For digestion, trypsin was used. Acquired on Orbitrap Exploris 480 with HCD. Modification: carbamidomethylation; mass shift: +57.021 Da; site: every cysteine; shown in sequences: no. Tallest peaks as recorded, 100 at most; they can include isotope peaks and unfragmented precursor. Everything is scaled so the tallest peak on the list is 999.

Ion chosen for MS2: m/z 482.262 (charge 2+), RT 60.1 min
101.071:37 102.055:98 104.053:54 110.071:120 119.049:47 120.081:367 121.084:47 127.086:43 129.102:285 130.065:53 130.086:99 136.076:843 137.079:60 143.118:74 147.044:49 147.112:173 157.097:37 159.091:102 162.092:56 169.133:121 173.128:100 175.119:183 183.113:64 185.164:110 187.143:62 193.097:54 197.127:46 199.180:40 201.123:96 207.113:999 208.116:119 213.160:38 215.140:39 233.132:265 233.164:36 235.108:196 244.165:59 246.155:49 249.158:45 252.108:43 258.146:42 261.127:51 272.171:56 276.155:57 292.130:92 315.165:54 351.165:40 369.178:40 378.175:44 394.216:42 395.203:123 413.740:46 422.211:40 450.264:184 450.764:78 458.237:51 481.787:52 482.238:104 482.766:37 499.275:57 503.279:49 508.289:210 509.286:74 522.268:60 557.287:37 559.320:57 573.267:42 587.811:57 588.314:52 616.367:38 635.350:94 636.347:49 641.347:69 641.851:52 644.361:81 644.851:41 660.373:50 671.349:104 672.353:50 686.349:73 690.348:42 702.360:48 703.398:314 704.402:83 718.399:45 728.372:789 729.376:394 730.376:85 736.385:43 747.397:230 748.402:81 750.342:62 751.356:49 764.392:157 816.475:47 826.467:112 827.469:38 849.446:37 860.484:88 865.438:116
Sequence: M[Oxidation]ISLNIEK
Estimated confidence: 90%
Elemental formula: C41H74N10O14S; Theoretical neutral mass: 962.5107 Da; Matched intensity: 19%; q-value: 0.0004; Observed mass: 962.509 Da; Order not shown by the fragments: N5-I6
Fragment annotation: 147.11 [y(1)], 276.16 [y(2)], 503.28 [y(4)], 616.37 [y(5)], 703.40 [y(6)], 816.48 [y(7)], 261.13 [b(2)], 129.10 [y(1)-H2O], 130.09 [y(1)-NH3], 258.15 [y(2)-H2O], 197.13 [b(2)-CH4SO], 671.35 [b(6)-NH3], 233.13 [a(2)], 450.26 [parent-CH4SO(2+)], 102.06 [E immonium], 104.05 [M immonium], 450.76 [parent-CH4SO(2+)+i], 672.35 [b(6)-NH3+i], 704.40 [y(6)+i]
Probably co-isolated: SFGYIYGR/2 at m/z 481.74, with 175.12 [y(1)], 235.11 [b(2)], 292.13 [b(3)], 395.20 [y(3)], 508.29 [y(4)], 728.37 [y(6)]